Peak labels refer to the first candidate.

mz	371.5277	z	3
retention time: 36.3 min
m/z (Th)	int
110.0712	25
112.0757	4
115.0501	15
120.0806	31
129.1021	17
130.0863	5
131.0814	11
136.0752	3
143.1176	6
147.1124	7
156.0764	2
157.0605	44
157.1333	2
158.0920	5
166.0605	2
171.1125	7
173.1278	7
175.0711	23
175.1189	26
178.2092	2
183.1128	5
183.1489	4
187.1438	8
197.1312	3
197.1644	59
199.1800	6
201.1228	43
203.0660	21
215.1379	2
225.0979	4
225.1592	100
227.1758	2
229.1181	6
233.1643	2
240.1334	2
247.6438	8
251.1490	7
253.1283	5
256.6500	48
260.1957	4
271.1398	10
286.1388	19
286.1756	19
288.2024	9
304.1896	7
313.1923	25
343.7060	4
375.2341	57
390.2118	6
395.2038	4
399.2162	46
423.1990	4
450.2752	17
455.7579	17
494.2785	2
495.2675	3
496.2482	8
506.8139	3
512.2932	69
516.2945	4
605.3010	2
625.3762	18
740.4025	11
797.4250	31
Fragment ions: 175.1189 y1; 288.2024 y2; 375.2341 y3; 512.2932 y4; 256.6500 y4^2; 625.3762 y5; 313.1923 y5^2; 740.4025 y6; 797.4250 y7; 399.2162 y7^2; 455.7579 y8^2; 203.0660 b2; 158.0920 y1-NH3; 494.2785 y4-H2O; 495.2675 y4-NH3; 247.6438 y4-H2O^2; 304.1896 y5-H2O^2; 390.2118 y7-H2O^2; 175.0711 a2; 143.1176 LG-CO internal; 171.1125 LG internal; 173.1278 SI-CO internal; 183.1128 SI-H2O internal; 201.1228 SI internal; 225.0979 HS internal; 229.1181 DL internal; 251.1490 IH internal; 286.1388 DLG internal; 423.1990 GDIH internal; 110.0712 immonium H
Peptide: SDLGDIHSIR
Posterior probability: 99%
Other contenders: n/a
Modifications: none | Molecular formula: C46H77N15O17 | Mass error: -0.8 ppm | Share of listed intensity explained: 58% | Backbone bonds with an ion: 8 of 9

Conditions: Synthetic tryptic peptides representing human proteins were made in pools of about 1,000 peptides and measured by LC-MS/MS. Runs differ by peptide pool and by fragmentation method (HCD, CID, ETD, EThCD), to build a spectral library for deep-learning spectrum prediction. Note that the data were acquired on Orbitrap Fusion ETD with HCD fragmentation. The sample consists of synthetic peptides.